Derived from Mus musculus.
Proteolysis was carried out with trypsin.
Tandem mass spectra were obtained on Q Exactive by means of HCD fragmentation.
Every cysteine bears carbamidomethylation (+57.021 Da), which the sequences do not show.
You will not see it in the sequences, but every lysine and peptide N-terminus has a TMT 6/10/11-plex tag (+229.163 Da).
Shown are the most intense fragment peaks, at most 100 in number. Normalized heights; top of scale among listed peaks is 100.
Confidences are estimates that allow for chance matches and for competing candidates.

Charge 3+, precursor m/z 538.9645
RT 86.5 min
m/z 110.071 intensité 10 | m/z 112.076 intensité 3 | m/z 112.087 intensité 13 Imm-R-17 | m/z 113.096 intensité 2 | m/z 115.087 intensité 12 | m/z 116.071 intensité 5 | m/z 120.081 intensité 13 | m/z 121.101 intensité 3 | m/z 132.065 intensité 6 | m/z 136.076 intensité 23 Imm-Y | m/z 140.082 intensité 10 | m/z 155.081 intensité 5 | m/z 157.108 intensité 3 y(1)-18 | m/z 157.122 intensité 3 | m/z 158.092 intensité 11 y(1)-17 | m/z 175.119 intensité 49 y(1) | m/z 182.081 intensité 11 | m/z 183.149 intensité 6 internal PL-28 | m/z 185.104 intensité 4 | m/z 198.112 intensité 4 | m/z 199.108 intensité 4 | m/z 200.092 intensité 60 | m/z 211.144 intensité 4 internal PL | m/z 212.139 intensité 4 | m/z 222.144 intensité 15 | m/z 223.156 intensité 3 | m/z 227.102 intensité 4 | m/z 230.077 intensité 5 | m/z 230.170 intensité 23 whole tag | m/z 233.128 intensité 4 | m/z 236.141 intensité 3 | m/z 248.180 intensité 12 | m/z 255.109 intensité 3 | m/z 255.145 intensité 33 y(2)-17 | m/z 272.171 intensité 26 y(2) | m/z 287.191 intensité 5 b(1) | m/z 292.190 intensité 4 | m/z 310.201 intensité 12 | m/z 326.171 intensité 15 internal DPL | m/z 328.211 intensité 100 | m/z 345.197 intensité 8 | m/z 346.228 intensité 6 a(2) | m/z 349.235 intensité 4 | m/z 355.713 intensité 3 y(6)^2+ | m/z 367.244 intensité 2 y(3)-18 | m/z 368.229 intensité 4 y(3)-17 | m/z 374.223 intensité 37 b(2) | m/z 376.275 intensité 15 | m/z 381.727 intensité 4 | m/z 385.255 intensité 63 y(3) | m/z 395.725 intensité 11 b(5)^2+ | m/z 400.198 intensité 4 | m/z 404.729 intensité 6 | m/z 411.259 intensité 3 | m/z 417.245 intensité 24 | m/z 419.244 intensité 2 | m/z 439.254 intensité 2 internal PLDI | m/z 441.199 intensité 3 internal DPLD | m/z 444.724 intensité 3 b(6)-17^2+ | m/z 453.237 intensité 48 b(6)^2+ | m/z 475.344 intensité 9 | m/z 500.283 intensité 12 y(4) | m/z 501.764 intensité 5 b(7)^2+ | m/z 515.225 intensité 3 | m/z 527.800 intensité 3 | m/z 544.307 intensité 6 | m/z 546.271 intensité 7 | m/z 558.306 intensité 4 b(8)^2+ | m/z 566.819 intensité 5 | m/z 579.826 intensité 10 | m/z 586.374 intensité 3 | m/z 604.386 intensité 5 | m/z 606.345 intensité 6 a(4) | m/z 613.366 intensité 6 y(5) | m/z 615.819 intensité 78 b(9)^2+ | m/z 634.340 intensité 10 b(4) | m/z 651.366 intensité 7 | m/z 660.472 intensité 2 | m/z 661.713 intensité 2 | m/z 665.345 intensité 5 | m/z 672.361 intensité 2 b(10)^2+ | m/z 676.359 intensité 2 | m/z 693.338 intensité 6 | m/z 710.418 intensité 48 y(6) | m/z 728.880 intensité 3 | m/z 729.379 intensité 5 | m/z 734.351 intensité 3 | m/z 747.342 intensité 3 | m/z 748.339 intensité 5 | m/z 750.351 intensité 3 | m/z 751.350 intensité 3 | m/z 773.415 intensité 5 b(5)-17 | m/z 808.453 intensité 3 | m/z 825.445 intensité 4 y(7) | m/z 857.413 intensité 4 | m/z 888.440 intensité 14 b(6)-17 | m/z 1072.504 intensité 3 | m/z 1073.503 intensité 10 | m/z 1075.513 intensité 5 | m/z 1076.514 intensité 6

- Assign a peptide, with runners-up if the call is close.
  GSPYRDPLDIPR
Posterior probability: 0.99

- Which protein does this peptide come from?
  Carbohydrate sulfotransferase 12 (Chst12, Q99LL3), residues 198 to 209.

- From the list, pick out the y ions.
  y1, y2, y3, y4, y5, y6 and y7.

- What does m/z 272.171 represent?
  m/z 272.171, ion y(2), the last 2 residues (PR), charge 1+.